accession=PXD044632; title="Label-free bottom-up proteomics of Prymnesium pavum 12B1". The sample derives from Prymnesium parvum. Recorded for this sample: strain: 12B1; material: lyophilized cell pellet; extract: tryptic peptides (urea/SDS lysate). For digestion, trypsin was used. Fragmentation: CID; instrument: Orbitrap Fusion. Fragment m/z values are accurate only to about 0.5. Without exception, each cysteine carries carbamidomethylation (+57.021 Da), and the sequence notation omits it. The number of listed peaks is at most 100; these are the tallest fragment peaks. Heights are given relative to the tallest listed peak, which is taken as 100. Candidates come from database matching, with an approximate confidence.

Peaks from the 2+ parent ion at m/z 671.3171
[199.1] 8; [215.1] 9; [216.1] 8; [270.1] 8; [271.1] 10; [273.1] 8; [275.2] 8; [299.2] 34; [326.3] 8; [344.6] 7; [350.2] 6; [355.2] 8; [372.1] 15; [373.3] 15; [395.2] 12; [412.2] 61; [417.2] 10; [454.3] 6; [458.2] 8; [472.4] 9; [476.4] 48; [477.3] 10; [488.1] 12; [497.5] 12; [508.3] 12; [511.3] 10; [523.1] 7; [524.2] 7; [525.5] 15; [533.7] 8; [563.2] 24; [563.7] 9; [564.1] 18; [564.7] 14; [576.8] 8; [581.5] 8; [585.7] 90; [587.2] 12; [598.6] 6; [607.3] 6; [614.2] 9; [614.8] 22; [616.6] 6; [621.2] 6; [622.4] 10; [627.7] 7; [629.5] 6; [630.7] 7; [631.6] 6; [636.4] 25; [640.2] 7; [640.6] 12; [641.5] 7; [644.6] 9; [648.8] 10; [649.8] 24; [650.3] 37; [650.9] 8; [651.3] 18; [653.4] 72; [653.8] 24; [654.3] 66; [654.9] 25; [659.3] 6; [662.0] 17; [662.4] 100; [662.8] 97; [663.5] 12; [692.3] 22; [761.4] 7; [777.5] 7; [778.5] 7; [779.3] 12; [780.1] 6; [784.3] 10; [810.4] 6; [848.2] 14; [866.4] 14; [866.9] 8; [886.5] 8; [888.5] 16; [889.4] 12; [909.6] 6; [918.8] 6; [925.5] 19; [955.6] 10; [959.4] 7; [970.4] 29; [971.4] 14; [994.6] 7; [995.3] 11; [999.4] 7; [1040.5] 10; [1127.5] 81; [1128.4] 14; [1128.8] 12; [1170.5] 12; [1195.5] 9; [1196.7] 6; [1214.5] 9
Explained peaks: 662.4 is parent-H2O++ | 1127.5 is y10 | 476.4 is y4 | 650.3 is y6 | 563.2 is y5 | 692.3 is b6 | 614.8 is y11++ | 925.5 is y8 | 866.4 is b8 | 1128.4 is y10 M+1 | 779.3 is b7 | 477.3 is y4 M+1 | 1040.5 is y9 | 417.2 is b4 | 215.1 is b2 | 1195.5 is b11 | 458.2 is y4-H2O | 1196.7 is b11 M+1
Best match: ITSDFQSSPTMK, 99%
Modifications: none
Monoisotopic mass: 1340.6282 Da
Precursor error: -6.4 ppm
Explained intensity: 27%
Bond coverage: 8 of 11
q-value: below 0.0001
From protein: Sugar phosphate transporter domain-containing protein (AB1Y20_021075, A0AB34JJ40)
Location: 391-402